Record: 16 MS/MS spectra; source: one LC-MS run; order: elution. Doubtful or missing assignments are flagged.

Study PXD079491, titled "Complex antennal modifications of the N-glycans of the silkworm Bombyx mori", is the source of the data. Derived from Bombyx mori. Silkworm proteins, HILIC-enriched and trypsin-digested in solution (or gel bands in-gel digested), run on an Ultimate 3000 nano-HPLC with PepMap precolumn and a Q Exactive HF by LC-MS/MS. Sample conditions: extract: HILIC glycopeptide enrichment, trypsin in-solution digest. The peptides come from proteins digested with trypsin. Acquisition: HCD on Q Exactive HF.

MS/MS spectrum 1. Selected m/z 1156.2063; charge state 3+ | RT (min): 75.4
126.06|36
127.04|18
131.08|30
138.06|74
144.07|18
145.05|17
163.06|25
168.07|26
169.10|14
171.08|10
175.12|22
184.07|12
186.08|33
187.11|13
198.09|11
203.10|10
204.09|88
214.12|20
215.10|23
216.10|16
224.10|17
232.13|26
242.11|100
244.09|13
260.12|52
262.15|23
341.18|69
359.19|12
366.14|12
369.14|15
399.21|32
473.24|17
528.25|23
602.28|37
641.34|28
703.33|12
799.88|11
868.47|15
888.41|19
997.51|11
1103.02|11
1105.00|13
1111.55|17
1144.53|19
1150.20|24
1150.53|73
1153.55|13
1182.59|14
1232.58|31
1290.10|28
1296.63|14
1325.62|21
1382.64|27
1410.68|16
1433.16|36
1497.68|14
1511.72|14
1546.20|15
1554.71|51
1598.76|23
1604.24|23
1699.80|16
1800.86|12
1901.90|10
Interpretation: [Carbamidomethyl]-TTVNETNADGTTTTTTTTSTNNANENILEHSR
Assignment confidence: 75%
Marked peaks: y1 at 175.12; y2 at 262.15; y3 at 399.21; y4 at 528.25; y5 at 641.34; y7 at 868.47; y8 at 997.51; y9 at 1111.55; y10 at 1182.59; y11 at 1296.63; y12 at 1410.68; y13 at 1511.72; y14 at 1598.76; y14++ at 799.88; y15 at 1699.80; y16 at 1800.86; y17 at 1901.90; y20++ at 1103.02; y21++ at 1153.55; y23++ at 1232.58; y24++ at 1290.10; y25++ at 1325.62; y26++ at 1382.64; y27++ at 1433.16; y28++ at 1497.68; y29++ at 1554.71; y30++ at 1604.24; b2 at 260.12; b3 at 359.19; b4 at 473.24; b5 at 602.28; b6 at 703.33; b8 at 888.41; y29-NH3++ at 1546.20; b2-H2O at 242.11; b3-H2O at 341.18; a1 at 131.08; a2 at 232.13; p-H2O+++ at 1150.20; p-NH3+++ at 1150.53; int(TN-H2O) at 198.09; int(TT) at 203.10; int(VN) at 214.12; int(TN) at 216.10; int(NE) at 244.09

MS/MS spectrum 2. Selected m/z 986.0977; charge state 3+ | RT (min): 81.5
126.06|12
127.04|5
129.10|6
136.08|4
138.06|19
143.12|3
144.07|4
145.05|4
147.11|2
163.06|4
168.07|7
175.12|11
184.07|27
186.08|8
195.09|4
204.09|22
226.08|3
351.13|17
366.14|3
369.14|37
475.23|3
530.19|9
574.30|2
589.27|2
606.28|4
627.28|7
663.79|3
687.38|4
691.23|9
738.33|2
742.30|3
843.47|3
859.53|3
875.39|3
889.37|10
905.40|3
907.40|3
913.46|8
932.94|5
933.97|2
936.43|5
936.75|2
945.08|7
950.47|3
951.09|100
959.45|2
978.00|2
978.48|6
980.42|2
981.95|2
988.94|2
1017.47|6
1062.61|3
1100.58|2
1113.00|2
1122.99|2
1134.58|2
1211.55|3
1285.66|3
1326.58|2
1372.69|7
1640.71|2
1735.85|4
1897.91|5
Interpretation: [Carbamidomethyl]-HGDMLTMHYTGTLDDGHKFDSSYDR
Assignment confidence: 45%
Other possibilities: H[Carbamidomethyl]GDMLTMHYTGTLDDGHKFDSSYDR - 10%; HGDM[Carbamidomethyl]LTMHYTGTLDDGHKFDSSYDR - 5%
The site of the modification is ambiguous.
Marked peaks under the best match: y1 at 175.12; y5 at 627.28; y6 at 742.30; y7 at 889.37; y8 at 1017.47; y10 at 1211.55; y10++ at 606.28; y11 at 1326.58; y11++ at 663.79; y16++ at 907.40; y17++ at 988.94; y19++ at 1122.99; b1 at 195.09; b3++ at 184.07; b8 at 980.42; imm(Y) at 136.08

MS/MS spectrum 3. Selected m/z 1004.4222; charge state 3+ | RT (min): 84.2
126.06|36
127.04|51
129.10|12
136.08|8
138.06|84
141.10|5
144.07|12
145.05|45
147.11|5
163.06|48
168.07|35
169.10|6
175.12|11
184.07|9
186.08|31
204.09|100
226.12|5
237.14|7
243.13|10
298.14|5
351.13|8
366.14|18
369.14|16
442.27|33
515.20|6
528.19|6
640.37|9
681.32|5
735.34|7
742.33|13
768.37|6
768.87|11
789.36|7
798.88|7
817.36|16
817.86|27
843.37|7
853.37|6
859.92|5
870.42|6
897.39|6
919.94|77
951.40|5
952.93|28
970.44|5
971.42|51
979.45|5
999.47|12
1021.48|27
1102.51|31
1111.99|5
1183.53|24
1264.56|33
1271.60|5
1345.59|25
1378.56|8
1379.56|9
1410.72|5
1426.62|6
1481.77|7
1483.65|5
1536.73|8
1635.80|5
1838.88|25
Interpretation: ENSGTTGSEIDSEAPAES[Phospho]GLEDDPTPPTK
Assignment confidence: 55%
Marked peaks: y1 at 147.11; y4 at 442.27; y6 at 640.37; y8 at 870.42; y9 at 999.47; y15++ at 817.36; b14 at 1378.56; y1-H2O at 129.10; y15-H3PO4++ at 768.37; y15-H3PO4++ isotope at 768.87; y15++ isotope at 817.86; b14 isotope at 1379.56

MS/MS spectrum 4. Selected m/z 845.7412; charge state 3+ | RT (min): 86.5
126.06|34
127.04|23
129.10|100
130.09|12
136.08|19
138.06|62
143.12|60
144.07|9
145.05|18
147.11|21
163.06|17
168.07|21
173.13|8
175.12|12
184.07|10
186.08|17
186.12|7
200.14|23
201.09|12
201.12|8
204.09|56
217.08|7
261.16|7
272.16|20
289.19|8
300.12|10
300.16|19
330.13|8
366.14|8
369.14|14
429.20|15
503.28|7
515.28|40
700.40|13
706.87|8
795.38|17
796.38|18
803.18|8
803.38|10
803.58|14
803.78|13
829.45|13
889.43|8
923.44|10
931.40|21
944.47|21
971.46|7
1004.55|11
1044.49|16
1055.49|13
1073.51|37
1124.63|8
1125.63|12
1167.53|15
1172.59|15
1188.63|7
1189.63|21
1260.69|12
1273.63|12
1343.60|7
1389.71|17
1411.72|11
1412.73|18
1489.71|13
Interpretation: AKAEEAESDISETVEDEGKPEAAK at M+2
Assignment confidence: 99%
Modifications: none
Explained intensity: 37%
Marked peaks: y1 at 147.11; y3 at 289.19; y5 at 515.28; y7 at 700.40; y8 at 829.45; y9 at 944.47; y10 at 1073.51; y11 at 1172.59; y12 at 1273.63; y14 at 1489.71; y22++ at 1167.53; b2 at 200.14; b9 at 931.40; b10 at 1044.49; y1-H2O at 129.10; y1-NH3 at 130.09; y2-NH3 at 201.12; y3-NH3 at 272.16; b13-H2O at 1343.60; int(AEE) at 330.13

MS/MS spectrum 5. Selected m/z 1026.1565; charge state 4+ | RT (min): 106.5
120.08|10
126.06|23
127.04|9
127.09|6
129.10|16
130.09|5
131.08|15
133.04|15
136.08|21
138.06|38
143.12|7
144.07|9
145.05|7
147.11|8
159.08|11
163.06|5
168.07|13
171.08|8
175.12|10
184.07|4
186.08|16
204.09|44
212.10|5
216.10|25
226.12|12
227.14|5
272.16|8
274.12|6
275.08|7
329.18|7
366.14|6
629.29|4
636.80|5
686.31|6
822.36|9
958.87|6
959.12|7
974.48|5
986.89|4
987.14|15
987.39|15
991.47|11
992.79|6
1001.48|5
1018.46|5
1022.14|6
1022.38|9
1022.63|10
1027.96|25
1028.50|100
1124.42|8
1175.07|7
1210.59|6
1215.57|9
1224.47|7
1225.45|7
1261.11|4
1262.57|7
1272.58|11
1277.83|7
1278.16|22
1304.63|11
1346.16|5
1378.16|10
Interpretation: SAIC[Carbamidomethyl]NSVFDC[Carbamidomethyl]ADHSDEDGC[Carbamidomethyl]GASGQC[Carbamidomethyl]EPNEFVC[Carbamidomethyl]ANH[Carbamidomethyl]K
Assignment confidence: 25%
Other possibilities: [Carbamidomethyl]-SAIC[Carbamidomethyl]NSVFDC[Carbamidomethyl]ADHSDEDGC[Carbamidomethyl]GASGQC[Carbamidomethyl]EPNEFVC[Carbamidomethyl]ANHK - 5%
The site of the modification is ambiguous.
Marked peaks under the best match: y1 at 147.11; y5 at 686.31; y10 at 1272.58; y10++ at 636.80; b2 at 159.08; b3 at 272.16; y1-H2O at 129.10; y1-NH3 at 130.09; a2 at 131.08; imm(F) at 120.08; imm(C(cam)) at 133.04

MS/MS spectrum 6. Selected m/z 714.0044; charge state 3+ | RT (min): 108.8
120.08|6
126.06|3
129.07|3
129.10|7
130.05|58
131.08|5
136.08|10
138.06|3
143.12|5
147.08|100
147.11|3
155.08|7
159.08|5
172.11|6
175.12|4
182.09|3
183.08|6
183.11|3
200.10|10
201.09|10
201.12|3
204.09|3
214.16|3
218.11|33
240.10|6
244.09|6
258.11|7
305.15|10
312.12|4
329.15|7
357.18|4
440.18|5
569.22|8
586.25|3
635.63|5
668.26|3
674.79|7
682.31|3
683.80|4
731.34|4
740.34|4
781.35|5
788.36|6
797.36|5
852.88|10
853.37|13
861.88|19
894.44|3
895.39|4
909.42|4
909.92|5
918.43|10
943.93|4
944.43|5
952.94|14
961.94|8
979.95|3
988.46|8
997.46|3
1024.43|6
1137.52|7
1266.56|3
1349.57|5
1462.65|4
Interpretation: QAEQELSDAHEQLNELSAQ
Assignment confidence: 99%
Modifications: none
Precursor mass error: +9.2 ppm
Explained intensity: 81%
Peptide ends: one end was not made by the enzyme
Marked peaks: y1 at 147.08; y2 at 218.11; y3 at 305.15; b2 at 200.10; b3 at 329.15; b5 at 586.25; b12++ at 683.80; b13++ at 740.34; b14++ at 797.36; b15++ at 861.88; b16++ at 918.43; b17++ at 961.94; b18++ at 997.46; y1-H2O at 129.07; y1-NH3 at 130.05; y2-NH3 at 201.09; b2-H2O at 182.09; b2-NH3 at 183.08; b3-NH3 at 312.12; b4-NH3 at 440.18; b5-NH3 at 569.22; b6-NH3 at 682.31; b12-NH3 at 1349.57; b12-H2O++ at 674.79; b13-NH3 at 1462.65; b13-H2O++ at 731.34; b14-H2O++ at 788.36; b15-H2O++ at 852.88; b15-NH3++ at 853.37; b16-H2O++ at 909.42; b16-NH3++ at 909.92; b17-H2O++ at 952.94; b18-H2O++ at 988.46; a2 at 172.11; int(SA-CO) at 131.08; int(SA) at 159.08; int(LS-H2O) at 183.11; int(LS) at 201.12; int(EQ-H2O) at 240.10; int(NE) at 244.09; int(EQ) at 258.11; int(LNE) at 357.18

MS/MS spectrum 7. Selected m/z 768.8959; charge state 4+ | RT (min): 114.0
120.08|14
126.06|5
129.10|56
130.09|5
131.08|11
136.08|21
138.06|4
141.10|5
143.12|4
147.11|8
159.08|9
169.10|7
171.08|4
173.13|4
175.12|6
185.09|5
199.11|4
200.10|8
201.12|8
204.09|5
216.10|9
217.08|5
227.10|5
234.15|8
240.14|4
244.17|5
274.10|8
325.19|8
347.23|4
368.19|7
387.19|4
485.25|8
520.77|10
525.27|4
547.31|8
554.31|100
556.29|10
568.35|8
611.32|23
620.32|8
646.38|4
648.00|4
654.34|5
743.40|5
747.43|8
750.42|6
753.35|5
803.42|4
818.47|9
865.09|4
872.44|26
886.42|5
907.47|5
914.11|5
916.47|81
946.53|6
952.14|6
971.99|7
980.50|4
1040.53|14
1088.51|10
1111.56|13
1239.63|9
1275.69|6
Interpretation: SADIKVEEPAAQPEDSKTEVQATVAEISK at M+2
Assignment confidence: 99%
Modifications: none
Explained intensity: 63%
Marked peaks: y1 at 147.11; y2 at 234.15; y3 at 347.23; y5 at 547.31; y6 at 646.38; y7 at 747.43; y8 at 818.47; y9 at 946.53; y12 at 1275.69; y15++ at 803.42; y17++ at 916.47; y17+++ at 611.32; y18++ at 980.50; b2 at 159.08; b3 at 274.10; b4 at 387.19; b7 at 743.40; b8 at 872.44; b9++ at 485.25; b10 at 1040.53; b10++ at 520.77; b11 at 1111.56; b11++ at 556.29; b12 at 1239.63; b12++ at 620.32; y1-H2O at 129.10; y1-NH3 at 130.09; y17-H2O++ at 907.47; y18-NH3++ at 971.99; a2 at 131.08; int(PA-CO) at 141.10; int(PA) at 169.10; int(TV-CO) at 173.13; int(EP-CO) at 199.11; int(AQ) at 200.10; int(TV) at 201.12; int(EP) at 227.10; int(PAA) at 240.14; int(PAAQ) at 368.19

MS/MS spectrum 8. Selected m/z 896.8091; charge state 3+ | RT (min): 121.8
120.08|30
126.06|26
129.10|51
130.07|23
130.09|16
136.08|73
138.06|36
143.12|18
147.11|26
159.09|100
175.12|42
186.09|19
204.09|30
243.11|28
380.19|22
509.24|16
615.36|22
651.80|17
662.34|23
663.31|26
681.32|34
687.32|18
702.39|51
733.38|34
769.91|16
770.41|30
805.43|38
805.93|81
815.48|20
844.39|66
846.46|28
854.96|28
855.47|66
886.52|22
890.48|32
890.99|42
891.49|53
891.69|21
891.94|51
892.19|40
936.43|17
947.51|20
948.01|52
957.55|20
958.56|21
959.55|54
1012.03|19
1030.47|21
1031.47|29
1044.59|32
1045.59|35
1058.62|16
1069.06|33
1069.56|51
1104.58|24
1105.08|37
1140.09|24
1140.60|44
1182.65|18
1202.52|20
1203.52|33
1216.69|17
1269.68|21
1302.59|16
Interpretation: KGGVVTAGNSSGVNDGAGTVILASEEAVK at M+1
Assignment confidence: 75%
Other possibilities: KGGVVTAGNSSGVN[Deamidated]DGAGTVILASEEAVK - 10%; KGGVVTAGN[Deamidated]SSGVNDGAGTVILASEEAVK - 5%
A deamidated peptide is hard to tell from a heavier isotope of the unmodified one.
Marked peaks under the best match: y1 at 147.11; y6 at 662.34; y7 at 733.38; y8 at 846.46; y9 at 959.55; y10 at 1058.62; y12 at 1216.69; y1-H2O at 129.10; y1-NH3 at 130.09; p-H2O+++ at 890.48

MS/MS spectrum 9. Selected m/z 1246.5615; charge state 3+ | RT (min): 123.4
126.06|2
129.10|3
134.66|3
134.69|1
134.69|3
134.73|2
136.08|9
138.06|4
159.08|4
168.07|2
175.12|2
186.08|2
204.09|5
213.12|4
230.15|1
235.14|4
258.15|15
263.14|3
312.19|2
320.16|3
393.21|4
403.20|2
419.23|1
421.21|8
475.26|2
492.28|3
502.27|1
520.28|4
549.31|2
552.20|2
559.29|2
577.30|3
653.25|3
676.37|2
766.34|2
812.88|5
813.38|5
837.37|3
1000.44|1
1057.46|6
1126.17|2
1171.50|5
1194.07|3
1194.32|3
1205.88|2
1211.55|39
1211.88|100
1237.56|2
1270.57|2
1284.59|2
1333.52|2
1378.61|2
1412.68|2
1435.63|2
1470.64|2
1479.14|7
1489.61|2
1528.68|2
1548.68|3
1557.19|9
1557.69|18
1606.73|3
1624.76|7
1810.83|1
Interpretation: no reliable match

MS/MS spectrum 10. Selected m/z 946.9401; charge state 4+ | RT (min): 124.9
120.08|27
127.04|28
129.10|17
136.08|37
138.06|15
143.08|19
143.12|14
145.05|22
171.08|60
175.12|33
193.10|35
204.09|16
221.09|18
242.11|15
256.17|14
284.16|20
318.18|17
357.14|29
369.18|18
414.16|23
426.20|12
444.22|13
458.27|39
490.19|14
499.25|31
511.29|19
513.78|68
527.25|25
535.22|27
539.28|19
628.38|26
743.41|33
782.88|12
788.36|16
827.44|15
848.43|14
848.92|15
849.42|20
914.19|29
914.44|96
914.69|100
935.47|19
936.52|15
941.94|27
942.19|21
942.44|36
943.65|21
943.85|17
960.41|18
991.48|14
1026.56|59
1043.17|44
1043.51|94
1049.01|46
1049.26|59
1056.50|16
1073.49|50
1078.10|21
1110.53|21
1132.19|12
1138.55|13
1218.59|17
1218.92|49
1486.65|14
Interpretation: FGIAPASHESNEETNSEVDAPTSTSIFDGTGTHTFK at M+3
Assignment confidence: 30%
Other possibilities: FGIAPASHESN[Deamidated]EETNSEVDAPTSTSIFDGTGTHTFK at M+2 - 15%; FGIAPASHESNEETN[Deamidated]SEVDAPTSTSIFDGTGTHTFK at M+2 - 15%
A deamidated peptide is hard to tell from a heavier isotope of the unmodified one.
Marked peaks under the best match: y8 at 848.43; y10 at 1110.53; y16++ at 848.92; y18++ at 941.94; y19++ at 991.48; b3 at 318.18; y1-H2O at 129.10; imm(F) at 120.08; y16++ isotope at 849.42; y18++ isotope at 942.44

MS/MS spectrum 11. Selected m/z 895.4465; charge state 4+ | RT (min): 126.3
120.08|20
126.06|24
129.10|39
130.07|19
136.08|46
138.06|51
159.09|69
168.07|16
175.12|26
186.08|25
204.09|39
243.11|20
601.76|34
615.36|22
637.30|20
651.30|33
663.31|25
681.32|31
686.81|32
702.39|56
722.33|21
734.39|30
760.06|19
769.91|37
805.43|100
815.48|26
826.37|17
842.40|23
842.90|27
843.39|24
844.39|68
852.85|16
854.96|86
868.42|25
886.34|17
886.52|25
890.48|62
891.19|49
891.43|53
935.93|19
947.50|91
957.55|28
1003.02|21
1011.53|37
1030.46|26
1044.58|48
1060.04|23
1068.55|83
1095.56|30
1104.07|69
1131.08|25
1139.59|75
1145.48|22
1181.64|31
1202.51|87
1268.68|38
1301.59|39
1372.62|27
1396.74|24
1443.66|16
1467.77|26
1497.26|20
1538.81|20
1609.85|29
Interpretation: EIHETAYWN[Deamidated]GVAANQNAVAAAQSHSAAISGAAAAVR
Assignment confidence: 95%
Modifications: deamidation on N9
Precursor mass error: +7.6 ppm
Explained intensity: 83%
Marked peaks: y1 at 175.12; y7 at 615.36; y8 at 702.39; y9 at 815.48; y10 at 886.52; y11 at 957.55; y12 at 1044.58; y13 at 1181.64; y14 at 1268.68; y15 at 1396.74; y16 at 1467.77; y16++ at 734.39; y17 at 1538.81; y17++ at 769.91; y18 at 1609.85; y18++ at 805.43; y19++ at 854.96; y20++ at 890.48; y21++ at 947.50; y22++ at 1011.53; y23++ at 1068.55; y24++ at 1104.07; y25++ at 1139.59; y25+++ at 760.06; b6 at 681.32; b7 at 844.39; b8 at 1030.46; b10 at 1202.51; b10++ at 601.76; b11 at 1301.59; b11++ at 651.30; b12 at 1372.62; b12++ at 686.81; b13 at 1443.66; b13++ at 722.33; b15++ at 843.39; b17++ at 935.93; y22-NH3++ at 1003.02; y23-NH3++ at 1060.04; y24-NH3++ at 1095.56; y25-NH3++ at 1131.08; b6-H2O at 663.31; b7-H2O at 826.37; p-NH3++++ at 891.19; int(NQ) at 243.11; imm(Y) at 136.08; imm(W) at 159.09; p-NH3++++ isotope at 891.43

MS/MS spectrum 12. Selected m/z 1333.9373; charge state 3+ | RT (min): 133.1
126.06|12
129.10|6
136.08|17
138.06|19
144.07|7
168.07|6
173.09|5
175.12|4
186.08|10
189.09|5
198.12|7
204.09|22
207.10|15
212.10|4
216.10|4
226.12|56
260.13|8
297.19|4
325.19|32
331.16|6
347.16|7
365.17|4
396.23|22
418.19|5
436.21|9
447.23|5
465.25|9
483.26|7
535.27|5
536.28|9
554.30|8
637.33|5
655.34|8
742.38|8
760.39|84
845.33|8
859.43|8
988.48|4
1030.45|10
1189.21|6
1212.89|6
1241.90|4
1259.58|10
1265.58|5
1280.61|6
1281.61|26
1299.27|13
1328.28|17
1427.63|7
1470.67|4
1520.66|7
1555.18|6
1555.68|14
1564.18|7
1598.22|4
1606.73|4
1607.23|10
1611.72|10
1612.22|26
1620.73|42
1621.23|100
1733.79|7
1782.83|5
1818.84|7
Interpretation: YSYTNTDGKPETITYFADETGYHAQGESIPQVASATS
Assignment confidence: 90%
Modifications: none
Precursor mass error: -1.7 ppm
Explained intensity: 70%
Peptide ends: one end was not made by the enzyme
Marked peaks: y2 at 207.10; y4 at 365.17; y5 at 436.21; y6 at 535.27; y8 at 760.39; y24++ at 1265.58; b7 at 845.33; b9 at 1030.45; b13 at 1470.67; b25++ at 1427.63; b27++ at 1520.66; b28++ at 1564.18; b29++ at 1620.73; b32++ at 1782.83; y2-H2O at 189.09; y3-H2O at 260.13; y4-H2O at 347.16; y5-H2O at 418.19; y8-H2O at 742.38; b28-H2O++ at 1555.18; b28-NH3++ at 1555.68; b29-H2O++ at 1611.72; b29-NH3++ at 1612.22; p-NH3+++ at 1328.28; int(AT) at 173.09; int(PQ-CO) at 198.12; int(TN) at 216.10; int(PQ) at 226.12; int(PQV) at 325.19; int(ASAT) at 331.16; int(PQVA) at 396.23; int(PQVAS) at 483.26; int(PQVASA) at 554.30; imm(Y) at 136.08; b29++ isotope at 1621.23

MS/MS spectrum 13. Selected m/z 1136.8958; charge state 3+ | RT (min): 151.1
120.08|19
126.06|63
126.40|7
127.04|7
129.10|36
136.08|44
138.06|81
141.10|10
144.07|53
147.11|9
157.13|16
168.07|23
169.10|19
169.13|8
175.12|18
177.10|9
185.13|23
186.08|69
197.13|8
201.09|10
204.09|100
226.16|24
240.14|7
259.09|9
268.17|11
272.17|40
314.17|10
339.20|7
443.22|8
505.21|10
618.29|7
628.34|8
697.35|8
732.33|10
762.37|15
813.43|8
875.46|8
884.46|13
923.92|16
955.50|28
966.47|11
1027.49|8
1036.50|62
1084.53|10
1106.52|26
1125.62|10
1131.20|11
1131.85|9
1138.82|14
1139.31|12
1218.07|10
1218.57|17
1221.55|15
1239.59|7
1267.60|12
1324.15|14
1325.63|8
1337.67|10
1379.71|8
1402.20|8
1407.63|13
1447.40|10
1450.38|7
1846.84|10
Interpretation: LAEEYGVIVTFDPKPVQDWN[Deamidated]GSGAHTNFSTK
Assignment confidence: 90%
Modifications: deamidation on N20
Precursor mass error: +10.1 ppm
Explained intensity: 35%
Marked peaks: y1 at 147.11; y6 at 697.35; y11 at 1106.52; y12 at 1221.55; y13 at 1407.63; y17 at 1846.84; y17++ at 923.92; y19++ at 1036.50; y22++ at 1218.07; y23++ at 1267.60; y24++ at 1324.15; y26++ at 1402.20; b2 at 185.13; b3 at 314.17; b4 at 443.22; b7 at 762.37; b8 at 875.46; b12 at 1337.67; y1-H2O at 129.10; y19-H2O++ at 1027.49; a2 at 157.13; imm(F) at 120.08; imm(Y) at 136.08; y22++ isotope at 1218.57

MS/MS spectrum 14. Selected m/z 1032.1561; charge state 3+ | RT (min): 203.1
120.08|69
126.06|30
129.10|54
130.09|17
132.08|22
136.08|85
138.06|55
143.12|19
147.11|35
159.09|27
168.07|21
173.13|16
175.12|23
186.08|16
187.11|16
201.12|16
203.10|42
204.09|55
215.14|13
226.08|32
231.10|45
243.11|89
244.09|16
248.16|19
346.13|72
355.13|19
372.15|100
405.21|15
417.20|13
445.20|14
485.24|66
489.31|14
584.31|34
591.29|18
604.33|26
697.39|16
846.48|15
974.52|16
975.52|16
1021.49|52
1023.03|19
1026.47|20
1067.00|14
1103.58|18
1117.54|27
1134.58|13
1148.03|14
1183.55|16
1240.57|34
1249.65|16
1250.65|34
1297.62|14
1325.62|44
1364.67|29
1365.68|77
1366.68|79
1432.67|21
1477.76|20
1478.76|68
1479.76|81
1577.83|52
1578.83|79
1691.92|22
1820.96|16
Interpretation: TEDVGLNAYYYYFHSHLPFWWNSGK
Assignment confidence: 90%
Modifications: none
Precursor mass error: +12.2 ppm
Explained intensity: 34%
Peptide ends: one end was not made by the enzyme
Marked peaks: y1 at 147.11; y4 at 405.21; y5 at 591.29; y8 at 1021.49; y9 at 1134.58; y17++ at 1148.03; y18++ at 1183.55; y19++ at 1240.57; y21++ at 1325.62; y23++ at 1432.67; b2 at 231.10; b3 at 346.13; b4 at 445.20; y1-H2O at 129.10; y1-NH3 at 130.09; y2-NH3 at 187.11; a2 at 203.10; a4 at 417.20; p-NH3+++ at 1026.47; imm(F) at 120.08; imm(Y) at 136.08; imm(W) at 159.09

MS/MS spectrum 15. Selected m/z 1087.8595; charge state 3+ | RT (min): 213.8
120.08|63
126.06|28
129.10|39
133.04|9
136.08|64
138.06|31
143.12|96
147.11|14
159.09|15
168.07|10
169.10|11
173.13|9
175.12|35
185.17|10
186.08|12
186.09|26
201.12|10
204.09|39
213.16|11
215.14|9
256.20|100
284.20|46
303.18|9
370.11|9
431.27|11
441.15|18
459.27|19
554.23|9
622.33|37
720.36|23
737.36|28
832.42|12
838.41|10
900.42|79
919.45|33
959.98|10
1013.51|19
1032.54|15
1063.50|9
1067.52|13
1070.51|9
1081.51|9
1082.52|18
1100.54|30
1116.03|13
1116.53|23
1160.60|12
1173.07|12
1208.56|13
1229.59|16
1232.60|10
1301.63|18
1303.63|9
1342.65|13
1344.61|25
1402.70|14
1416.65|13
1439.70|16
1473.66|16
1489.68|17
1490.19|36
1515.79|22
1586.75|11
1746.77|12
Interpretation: [Carbamidomethyl]-LLFSYVDGVHDVIC[Carbamidomethyl]LEDESIYDYGGAVR
Assignment confidence: 60%
Marked peaks: y1 at 175.12; y5 at 459.27; y6 at 622.33; y7 at 737.36; y8 at 900.42; y9 at 1013.51; y10 at 1100.54; y11 at 1229.59; y12 at 1344.61; y13 at 1473.66; y14 at 1586.75; y15 at 1746.77; y26++ at 1489.68; b2 at 284.20; b3 at 431.27; b11 at 1303.63; b12 at 1402.70; b13 at 1515.79; b14++ at 838.41; b18++ at 1081.51; b19-H2O++ at 1116.03; a1 at 143.12; a2 at 256.20; int(SI-CO) at 173.13; int(VI-CO) at 185.17; int(GGA) at 186.09; int(SI) at 201.12; int(VI) at 213.16; imm(F) at 120.08; imm(C(cam)) at 133.04; imm(Y) at 136.08; b19-H2O++ isotope at 1116.53; y26++ isotope at 1490.19

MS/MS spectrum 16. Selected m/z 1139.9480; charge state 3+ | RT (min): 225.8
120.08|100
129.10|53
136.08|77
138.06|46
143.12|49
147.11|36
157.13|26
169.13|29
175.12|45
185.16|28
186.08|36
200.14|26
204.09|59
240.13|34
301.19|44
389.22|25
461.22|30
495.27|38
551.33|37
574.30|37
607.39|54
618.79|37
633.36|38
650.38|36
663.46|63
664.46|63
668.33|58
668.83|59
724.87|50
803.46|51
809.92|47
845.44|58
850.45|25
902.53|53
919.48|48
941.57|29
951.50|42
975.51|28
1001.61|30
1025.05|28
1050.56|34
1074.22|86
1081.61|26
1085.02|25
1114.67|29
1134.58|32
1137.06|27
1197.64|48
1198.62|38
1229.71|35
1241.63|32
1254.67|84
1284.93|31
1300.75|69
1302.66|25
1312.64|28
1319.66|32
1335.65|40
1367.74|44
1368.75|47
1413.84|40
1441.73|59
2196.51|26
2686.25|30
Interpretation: YAGDNPWVYAVVILGAFLVIGFVTYLLC[Carbamidomethyl]GPK at M+2
Assignment confidence: 90%
Modifications: carbamidomethylation on C28
Explained intensity: 27%
Marked peaks: y1 at 147.11; y3 at 301.19; y4 at 461.22; y5 at 574.30; y7 at 850.45; y8 at 951.50; y9 at 1050.56; y10 at 1197.64; y11 at 1254.67; y12 at 1367.74; b12 at 1335.65; y1-H2O at 129.10; imm(F) at 120.08; imm(Y) at 136.08; y12 isotope at 1368.75